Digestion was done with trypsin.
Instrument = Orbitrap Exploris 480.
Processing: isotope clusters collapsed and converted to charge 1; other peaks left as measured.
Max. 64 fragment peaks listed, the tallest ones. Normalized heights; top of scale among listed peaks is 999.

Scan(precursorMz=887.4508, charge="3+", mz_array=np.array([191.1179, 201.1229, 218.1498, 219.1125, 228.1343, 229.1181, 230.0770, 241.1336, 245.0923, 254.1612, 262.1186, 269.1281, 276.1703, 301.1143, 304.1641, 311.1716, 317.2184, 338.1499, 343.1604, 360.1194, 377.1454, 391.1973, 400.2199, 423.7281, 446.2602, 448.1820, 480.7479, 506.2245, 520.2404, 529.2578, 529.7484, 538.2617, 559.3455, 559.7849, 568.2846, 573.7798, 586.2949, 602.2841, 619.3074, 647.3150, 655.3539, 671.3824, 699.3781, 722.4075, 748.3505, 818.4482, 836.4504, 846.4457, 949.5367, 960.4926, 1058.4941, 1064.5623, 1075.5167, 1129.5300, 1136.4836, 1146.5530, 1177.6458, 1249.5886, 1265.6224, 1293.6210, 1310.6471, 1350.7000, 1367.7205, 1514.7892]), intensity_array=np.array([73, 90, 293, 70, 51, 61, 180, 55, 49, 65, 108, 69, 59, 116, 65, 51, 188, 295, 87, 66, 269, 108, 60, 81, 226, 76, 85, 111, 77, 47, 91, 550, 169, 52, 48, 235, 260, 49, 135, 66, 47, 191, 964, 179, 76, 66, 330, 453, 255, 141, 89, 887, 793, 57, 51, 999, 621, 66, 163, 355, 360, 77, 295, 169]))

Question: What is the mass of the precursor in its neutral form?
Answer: (m/z − 1.00728) × 3 = 2659.331 Da.

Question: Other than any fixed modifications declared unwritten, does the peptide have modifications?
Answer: Yes, oxidation to kynurenine on W13.

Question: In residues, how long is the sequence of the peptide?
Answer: 23 residues long.

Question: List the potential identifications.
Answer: RPSSGTIFNDAFW(kyn)LDLNYLEVAK
Confidence in the match: very likely, 90%
Alternatives: none found

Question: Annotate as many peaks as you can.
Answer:
1146.55: b11
699.38: b7
1064.56: y9
1075.52: b10
1177.65: y10
538.26: b10^2
846.45: b8
1293.62: b12
836.45: y7
338.15: FW(kyn) internal
1367.72: y11
218.15: y2
377.15: FND internal
586.29: b6
949.54: y8
573.78: b11^2
446.26: y4
671.38: a7
317.22: y3
230.08: ND internal
722.41: y6
1514.79: y12
559.35: y5
1265.62: a12
960.49: b9
301.11: NDA internal
506.22: DLNY internal
391.20: LNY internal
262.12: FN internal
529.75: b10-NH3^2
201.12: y2-NH3
1058.49: b10-NH3
343.16: DLN internal
480.75: b9^2
423.73: b8^2
1350.70: y11-NH3
520.24: NYLE internal
448.18: FNDA internal
191.12: AF-CO internal
219.11: AF internal
647.32: b12^2
818.45: y7-H2O
304.16: W(kyn)L internal
254.16: b2
229.12: LD internal
276.17: W(kyn)L-CO internal
1129.53: b11-NH3
228.13: LN internal
568.28: b6-H2O
529.26: b10-H2O^2

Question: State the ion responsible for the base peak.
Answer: The peak at m/z 1146.5530 is b11: the first 11 residues (RPSSGTIFNDA), charge 1+.

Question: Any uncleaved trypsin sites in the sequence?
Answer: None were missed.

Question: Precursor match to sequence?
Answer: Expected m/z 887.4500; deviation +0.9 ppm.